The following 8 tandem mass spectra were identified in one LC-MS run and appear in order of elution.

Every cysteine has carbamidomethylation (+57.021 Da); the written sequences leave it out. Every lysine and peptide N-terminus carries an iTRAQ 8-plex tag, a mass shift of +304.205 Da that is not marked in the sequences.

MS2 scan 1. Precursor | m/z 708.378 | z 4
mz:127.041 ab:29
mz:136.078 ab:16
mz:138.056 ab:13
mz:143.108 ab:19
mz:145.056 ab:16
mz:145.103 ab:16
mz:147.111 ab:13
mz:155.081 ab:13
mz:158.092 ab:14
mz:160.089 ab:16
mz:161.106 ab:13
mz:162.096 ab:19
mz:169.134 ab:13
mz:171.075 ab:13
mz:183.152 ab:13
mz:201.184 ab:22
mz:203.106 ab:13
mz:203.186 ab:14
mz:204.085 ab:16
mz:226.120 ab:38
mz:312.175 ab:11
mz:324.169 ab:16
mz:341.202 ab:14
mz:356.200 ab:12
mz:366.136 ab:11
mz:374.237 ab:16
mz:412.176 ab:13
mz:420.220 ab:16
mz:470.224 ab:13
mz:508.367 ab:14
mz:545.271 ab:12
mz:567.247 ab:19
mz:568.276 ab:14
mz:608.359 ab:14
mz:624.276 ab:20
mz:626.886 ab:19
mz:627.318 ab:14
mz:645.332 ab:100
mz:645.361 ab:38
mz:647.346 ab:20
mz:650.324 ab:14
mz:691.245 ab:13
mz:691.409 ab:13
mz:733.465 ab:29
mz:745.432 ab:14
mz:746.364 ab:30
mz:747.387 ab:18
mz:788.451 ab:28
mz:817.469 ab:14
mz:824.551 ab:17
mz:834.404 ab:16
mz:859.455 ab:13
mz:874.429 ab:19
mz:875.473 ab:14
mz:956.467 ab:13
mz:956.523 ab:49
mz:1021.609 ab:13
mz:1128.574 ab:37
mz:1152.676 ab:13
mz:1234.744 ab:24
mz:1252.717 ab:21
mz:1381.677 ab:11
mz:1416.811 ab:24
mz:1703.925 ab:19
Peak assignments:
mz,ion
420.220,y_4
645.332,y_6
859.455,y_8
956.523,y_9
824.551,b_2
1252.717,b_6
788.451,b_9²⁺
1703.925,b_10
158.092,y_1-NH3
627.318,y_6-H2O
1234.744,b_6-H2O
Proposed sequence: SKPTETPPEQNGPLTPQASSR - probable, 90%

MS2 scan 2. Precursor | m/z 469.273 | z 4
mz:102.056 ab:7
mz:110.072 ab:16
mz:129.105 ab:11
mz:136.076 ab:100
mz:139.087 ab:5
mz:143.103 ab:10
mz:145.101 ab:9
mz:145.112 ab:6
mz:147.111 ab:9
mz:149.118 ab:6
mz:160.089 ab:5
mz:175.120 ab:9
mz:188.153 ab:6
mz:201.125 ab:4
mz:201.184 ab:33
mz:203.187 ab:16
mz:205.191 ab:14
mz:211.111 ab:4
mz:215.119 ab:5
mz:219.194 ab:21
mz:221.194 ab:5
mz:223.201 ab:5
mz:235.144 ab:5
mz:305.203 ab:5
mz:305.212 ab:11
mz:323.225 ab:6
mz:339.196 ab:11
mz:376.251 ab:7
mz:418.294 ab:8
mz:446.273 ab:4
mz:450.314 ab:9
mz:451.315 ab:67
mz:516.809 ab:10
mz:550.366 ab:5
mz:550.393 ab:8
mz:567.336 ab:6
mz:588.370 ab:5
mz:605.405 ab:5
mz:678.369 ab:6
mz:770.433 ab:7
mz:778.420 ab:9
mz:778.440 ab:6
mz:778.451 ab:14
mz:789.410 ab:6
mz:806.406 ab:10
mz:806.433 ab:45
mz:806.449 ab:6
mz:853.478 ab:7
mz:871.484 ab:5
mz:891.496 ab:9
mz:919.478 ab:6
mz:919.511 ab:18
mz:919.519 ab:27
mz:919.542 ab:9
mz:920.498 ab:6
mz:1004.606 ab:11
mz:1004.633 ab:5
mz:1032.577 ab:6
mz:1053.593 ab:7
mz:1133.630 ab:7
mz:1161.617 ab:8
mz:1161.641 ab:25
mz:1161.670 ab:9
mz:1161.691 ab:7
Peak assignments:
mz,ion
451.315,y_1
550.393,y_2
339.196,b_3²⁺
806.433,b_4
919.519,b_5
516.809,b_6²⁺
1161.641,b_7
789.410,b_4-NH3
778.440,a_4
102.056,imm(E)
136.076,imm(Y)
305.212,tag ion
Proposed sequence: TRDELIEYVK - secure, 99%

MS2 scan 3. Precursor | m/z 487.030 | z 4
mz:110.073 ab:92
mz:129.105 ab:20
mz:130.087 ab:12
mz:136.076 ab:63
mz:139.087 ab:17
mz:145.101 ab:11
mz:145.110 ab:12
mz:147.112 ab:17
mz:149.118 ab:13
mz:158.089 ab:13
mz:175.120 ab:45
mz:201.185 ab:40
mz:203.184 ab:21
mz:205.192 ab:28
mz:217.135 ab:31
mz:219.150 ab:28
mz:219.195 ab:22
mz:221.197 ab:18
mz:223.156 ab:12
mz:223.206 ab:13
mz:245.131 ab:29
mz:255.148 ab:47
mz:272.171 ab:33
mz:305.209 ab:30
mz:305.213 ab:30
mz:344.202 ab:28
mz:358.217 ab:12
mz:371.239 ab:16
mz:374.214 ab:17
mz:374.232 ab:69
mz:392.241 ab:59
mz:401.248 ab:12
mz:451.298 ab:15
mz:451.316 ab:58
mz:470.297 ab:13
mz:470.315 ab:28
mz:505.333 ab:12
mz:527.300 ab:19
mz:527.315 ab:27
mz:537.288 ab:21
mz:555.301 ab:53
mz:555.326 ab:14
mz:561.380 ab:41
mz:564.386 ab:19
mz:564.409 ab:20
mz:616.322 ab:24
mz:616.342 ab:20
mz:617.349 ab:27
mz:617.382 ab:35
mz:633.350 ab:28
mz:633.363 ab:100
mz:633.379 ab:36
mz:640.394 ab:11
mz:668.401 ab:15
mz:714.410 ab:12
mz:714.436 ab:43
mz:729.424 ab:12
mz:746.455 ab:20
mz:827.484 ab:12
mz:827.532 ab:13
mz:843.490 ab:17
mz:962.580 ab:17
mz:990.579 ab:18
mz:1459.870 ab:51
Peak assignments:
mz,ion
451.316,y_1
564.409,y_2
392.241,b_1
555.301,b_2
668.401,b_3
537.288,b_2-H2O
527.315,a_2
640.394,a_3
110.073,imm(H)
136.076,imm(Y)
305.213,tag ion
Proposed sequence: SYIFVENSHIK - secure, 99%

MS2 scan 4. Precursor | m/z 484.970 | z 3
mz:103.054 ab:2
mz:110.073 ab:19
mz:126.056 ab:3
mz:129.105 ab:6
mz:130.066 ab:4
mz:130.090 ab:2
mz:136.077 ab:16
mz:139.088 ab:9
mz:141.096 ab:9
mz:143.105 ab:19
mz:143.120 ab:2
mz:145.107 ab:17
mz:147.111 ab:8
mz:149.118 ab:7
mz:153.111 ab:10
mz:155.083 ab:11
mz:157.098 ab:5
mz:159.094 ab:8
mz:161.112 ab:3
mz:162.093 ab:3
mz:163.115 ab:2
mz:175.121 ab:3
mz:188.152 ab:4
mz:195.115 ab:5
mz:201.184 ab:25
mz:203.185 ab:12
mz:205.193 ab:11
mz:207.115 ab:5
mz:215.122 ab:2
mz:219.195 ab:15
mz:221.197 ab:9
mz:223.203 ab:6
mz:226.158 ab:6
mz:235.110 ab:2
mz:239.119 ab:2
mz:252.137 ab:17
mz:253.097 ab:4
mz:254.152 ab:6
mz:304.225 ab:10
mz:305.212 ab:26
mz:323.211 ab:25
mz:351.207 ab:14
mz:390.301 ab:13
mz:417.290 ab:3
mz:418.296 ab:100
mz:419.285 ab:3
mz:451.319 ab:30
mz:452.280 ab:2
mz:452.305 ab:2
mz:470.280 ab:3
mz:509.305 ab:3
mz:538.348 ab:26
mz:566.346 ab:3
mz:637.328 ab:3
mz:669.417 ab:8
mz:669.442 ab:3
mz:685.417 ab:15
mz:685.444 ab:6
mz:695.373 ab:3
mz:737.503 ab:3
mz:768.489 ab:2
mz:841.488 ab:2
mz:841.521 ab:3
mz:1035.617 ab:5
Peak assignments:
mz,ion
451.319,y_1
538.348,y_2
685.417,y_3
1035.617,y_7
418.296,b_1
669.417,b_4
768.489,b_5
509.305,y_7-H2O²⁺
390.301,a_1
305.212,tag ion
Proposed sequence: IPPGVFSK - secure, 99%

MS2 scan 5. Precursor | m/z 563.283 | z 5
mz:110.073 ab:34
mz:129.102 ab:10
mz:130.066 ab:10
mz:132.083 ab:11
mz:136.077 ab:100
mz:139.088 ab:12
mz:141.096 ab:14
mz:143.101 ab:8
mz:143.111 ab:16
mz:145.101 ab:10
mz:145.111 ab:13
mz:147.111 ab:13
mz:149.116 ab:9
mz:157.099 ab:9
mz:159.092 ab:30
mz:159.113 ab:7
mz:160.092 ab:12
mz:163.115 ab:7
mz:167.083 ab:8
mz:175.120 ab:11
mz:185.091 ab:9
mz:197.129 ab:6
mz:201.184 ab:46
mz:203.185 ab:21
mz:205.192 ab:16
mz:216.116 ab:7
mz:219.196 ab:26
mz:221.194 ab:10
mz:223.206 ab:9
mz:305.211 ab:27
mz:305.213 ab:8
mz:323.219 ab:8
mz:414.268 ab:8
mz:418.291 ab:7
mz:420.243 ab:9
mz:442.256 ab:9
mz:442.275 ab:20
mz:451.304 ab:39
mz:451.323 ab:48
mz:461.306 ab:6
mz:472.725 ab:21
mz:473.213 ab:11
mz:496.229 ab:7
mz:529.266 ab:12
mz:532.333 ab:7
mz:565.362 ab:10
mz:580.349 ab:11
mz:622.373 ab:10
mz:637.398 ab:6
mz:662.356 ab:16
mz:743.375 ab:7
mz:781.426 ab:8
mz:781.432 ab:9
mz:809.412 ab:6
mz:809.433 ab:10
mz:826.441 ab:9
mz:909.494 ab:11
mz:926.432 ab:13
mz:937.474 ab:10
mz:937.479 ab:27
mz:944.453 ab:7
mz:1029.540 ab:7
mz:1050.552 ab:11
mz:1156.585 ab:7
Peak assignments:
mz,ion
451.323,y_1
637.398,y_2
442.275,b_1
662.356,b_3
809.433,b_4
937.479,b_5
1050.552,b_6
781.432,a_4
909.494,a_5
110.073,imm(H)
136.077,imm(Y)
159.092,imm(W)
305.213,tag ion
Proposed sequence: HYGFQLYQSDPSGNYGGWK - probable, 90%

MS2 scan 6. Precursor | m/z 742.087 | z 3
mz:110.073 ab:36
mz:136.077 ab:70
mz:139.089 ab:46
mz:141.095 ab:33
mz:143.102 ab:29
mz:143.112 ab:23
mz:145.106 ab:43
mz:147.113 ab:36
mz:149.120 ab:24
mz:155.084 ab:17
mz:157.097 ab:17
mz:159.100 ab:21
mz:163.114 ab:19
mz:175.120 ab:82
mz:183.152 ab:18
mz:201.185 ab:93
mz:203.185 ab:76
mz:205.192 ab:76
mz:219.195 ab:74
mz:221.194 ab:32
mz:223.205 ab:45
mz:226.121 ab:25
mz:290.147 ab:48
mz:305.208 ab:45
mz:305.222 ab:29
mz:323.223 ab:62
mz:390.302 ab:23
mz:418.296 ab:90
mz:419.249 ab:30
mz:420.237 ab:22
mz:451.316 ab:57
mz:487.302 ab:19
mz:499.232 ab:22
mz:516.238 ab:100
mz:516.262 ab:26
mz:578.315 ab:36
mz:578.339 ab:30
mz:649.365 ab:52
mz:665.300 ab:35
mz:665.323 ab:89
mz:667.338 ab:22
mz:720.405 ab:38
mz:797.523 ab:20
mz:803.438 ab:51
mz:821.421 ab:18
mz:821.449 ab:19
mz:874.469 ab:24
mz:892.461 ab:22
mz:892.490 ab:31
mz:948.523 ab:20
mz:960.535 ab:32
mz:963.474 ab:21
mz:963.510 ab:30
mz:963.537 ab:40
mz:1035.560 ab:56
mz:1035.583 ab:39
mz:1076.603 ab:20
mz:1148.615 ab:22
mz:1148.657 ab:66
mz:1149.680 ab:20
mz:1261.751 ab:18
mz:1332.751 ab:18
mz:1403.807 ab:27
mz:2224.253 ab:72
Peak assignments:
mz,ion
175.120,y_1
290.147,y_2
516.238,y_4
948.523,y_5
1035.583,y_6
1148.657,y_7
1261.751,y_8
1403.807,y_10
418.296,b_1
649.365,b_3
720.405,b_4
821.449,b_5
892.490,b_6
963.510,b_7
1076.603,b_8
803.438,b_5-H2O
874.469,b_6-H2O
390.302,a_1
2224.253,parent
Proposed sequence: LCAATAAILSKPEDR - secure, 99%

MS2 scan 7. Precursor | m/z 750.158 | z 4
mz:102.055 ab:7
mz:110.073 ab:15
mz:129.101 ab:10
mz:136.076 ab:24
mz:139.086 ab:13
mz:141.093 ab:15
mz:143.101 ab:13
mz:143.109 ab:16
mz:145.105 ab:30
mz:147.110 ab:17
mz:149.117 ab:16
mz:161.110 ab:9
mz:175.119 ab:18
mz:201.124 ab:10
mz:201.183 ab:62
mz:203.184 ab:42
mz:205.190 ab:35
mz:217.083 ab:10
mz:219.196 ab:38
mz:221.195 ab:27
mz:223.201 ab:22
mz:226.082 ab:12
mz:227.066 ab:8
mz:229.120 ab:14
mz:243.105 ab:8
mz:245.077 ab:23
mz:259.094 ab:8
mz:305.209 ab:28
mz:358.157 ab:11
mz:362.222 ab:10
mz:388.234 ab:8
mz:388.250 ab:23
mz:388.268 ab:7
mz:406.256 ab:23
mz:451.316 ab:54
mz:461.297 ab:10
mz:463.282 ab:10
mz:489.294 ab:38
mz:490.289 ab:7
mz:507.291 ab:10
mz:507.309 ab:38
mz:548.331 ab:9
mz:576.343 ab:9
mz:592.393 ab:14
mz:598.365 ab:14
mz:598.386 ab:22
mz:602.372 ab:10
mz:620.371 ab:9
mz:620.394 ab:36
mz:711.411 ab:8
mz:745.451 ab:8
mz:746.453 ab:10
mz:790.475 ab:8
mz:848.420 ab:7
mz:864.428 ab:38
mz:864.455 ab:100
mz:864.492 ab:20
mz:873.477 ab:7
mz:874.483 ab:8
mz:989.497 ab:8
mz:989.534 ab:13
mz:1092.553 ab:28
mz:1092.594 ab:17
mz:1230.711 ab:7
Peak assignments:
mz,ion
451.316,y_1
598.386,y_2
745.451,y_3
874.483,y_4
989.534,y_5
711.411,y_6²⁺
406.256,b_1
507.309,b_2
620.394,b_3
864.455,b_5
1092.553,b_7
489.294,b_2-H2O
602.372,b_3-H2O
592.393,a_3
358.157,int. IED
102.055,imm(E)
305.209,tag ion
Proposed sequence: TTIEDLDENQLKDEFFK - secure, 99%

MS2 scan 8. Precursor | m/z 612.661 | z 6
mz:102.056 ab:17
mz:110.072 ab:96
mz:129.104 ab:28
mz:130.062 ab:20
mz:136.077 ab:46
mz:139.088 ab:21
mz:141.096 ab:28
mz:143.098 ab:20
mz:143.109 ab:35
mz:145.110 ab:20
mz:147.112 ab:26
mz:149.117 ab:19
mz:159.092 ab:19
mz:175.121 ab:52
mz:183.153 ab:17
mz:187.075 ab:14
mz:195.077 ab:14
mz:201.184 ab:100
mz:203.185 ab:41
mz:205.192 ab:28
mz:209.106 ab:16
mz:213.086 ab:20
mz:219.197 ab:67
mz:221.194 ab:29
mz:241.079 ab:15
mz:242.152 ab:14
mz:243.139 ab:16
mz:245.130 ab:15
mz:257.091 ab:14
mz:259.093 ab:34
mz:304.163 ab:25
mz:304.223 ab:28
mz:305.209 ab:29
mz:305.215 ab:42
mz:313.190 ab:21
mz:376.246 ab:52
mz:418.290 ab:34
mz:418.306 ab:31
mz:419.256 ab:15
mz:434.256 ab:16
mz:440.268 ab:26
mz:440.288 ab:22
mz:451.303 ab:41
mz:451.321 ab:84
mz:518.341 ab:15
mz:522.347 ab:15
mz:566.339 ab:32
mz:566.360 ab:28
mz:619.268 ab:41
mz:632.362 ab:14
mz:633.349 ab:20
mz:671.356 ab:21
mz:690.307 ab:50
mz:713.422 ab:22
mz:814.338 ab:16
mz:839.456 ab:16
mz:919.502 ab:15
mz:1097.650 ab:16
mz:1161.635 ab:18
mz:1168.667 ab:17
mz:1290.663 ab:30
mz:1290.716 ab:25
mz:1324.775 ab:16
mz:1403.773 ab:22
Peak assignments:
mz,ion
175.121,y_1
304.163,y_2
619.268,y_5
690.307,y_6
376.246,b_1
633.349,b_3
1168.667,b_8
1324.775,b_10
839.456,b_14-NH3²⁺
242.152,int. IAG
313.190,int. QIA
102.056,imm(E)
110.072,imm(H)
305.215,tag ion
Proposed sequence: AEQITIHAVGIGEANKEELQQIAGEEER - probable, 90%

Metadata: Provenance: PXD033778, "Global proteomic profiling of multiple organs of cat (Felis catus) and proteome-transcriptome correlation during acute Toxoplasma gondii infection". Sample organism: Felis catus. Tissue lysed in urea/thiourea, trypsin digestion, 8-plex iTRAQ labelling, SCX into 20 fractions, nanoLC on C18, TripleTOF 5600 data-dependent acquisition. Sample details: time: 7 days post-infection. The digest was prepared with trypsin. Instrument of acquisition: TripleTOF 5600.